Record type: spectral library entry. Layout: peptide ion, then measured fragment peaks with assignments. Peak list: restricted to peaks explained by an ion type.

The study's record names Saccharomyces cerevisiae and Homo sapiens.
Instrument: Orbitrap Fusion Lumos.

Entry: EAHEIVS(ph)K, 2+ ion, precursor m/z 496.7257
102.06, 27 a1;
110.07, 53 immonium H;
129.10, 75 y1-H2O;
216.13, 32 y2-H3PO4;
315.20, 34 y3-H3PO4;
347.70, 95 y6-H3PO4++;
447.74, 100 precursor-H3PO4++;
449.18, 29 b4-H2O;
557.33, 53 y5-H3PO4;
694.39, 28 y6-H3PO4
Certainty: 99%